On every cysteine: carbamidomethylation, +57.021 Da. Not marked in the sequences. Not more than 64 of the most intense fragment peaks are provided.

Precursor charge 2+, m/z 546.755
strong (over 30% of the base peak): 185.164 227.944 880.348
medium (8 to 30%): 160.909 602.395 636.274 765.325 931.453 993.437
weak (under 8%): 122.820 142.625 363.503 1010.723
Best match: VLDETACER
Assignment confidence: high
Chemical formula: C43H73N13O18S
Calculated mass: 1091.4917 Da
Cleavages seen: 4 of 8
Residues the ladder does not order: T5-R9
Marked peaks:
- a2, 185.164
- y5, 636.274
- y6, 765.325
- y7, 880.348
- y8, 993.437

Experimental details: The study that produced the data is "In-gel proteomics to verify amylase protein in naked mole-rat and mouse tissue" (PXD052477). Organisms in this study: Mus musculus and Heterocephalus glaber. The study asks how naked mole-rat hearts handle glycogen under anoxia and whether amylase protein is present in naked mole-rat and mouse organs. Heart, liver and brain homogenates from both species were separated by SDS-PAGE, and bands in the expected amylase size ranges were excised and analysed by proteomics to verify amylase. Experimental condition: extract: in-gel tryptic digest. Digestion was done with trypsin. The mass spectrometer used was Orbitrap Exploris 480, with HCD as the fragmentation method.